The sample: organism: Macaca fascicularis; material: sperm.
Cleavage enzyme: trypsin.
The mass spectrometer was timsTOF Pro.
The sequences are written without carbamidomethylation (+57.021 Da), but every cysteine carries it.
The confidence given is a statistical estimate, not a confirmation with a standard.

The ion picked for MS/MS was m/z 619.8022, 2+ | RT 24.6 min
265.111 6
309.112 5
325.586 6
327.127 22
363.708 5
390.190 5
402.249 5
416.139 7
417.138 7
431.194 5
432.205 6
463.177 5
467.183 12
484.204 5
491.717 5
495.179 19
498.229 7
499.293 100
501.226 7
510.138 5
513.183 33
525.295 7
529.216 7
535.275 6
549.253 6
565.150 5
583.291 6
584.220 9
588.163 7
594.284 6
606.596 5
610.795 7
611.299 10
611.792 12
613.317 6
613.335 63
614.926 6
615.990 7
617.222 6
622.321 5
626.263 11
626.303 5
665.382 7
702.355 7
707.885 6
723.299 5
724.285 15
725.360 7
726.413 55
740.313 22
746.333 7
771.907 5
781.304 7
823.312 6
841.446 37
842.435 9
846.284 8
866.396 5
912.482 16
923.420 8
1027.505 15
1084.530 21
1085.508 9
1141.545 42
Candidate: PGGDADLNPGIGR
ID confidence: secure, 99%
Modified residues: none
Error: -12.3 ppm
Intensity explained: 59%
Backbone bonds with an ion: 8 of 12
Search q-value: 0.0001
Residues whose order the peaks leave open: P9-R13
Ions assigned:
265.111 6 unassigned
309.112 5 b4-H2O
325.586 6 unassigned
327.127 22 b4
363.708 5 y7++
390.190 5 unassigned
402.249 5 unassigned
416.139 7 unassigned
417.138 7 unassigned
431.194 5 unassigned
432.205 6 unassigned
463.177 5 unassigned
467.183 12 unassigned
484.204 5 unassigned
491.717 5 unassigned
495.179 19 b6-H2O
498.229 7 unassigned
499.293 100 y5
501.226 7 unassigned
510.138 5 unassigned
513.183 33 b6
525.295 7 unassigned
529.216 7 unassigned
535.275 6 unassigned
549.253 6 unassigned
565.150 5 unassigned
583.291 6 unassigned
584.220 9 unassigned
588.163 7 unassigned
594.284 6 unassigned
606.596 5 unassigned
610.795 7 parent-H2O++
611.299 10 parent-H2O++ 13C
611.792 12 unassigned
613.317 6 unassigned
613.335 63 y6
614.926 6 unassigned
615.990 7 unassigned
617.222 6 unassigned
622.321 5 unassigned
626.263 11 unassigned
626.303 5 unassigned
665.382 7 unassigned
702.355 7 unassigned
707.885 6 unassigned
723.299 5 unassigned
724.285 15 unassigned
725.360 7 unassigned
726.413 55 y7
740.313 22 b8
746.333 7 unassigned
771.907 5 unassigned
781.304 7 unassigned
823.312 6 unassigned
841.446 37 y8
842.435 9 unassigned
846.284 8 unassigned
866.396 5 unassigned
912.482 16 y9
923.420 8 unassigned
1027.505 15 y10
1084.530 21 y11
1085.508 9 unassigned
1141.545 42 y12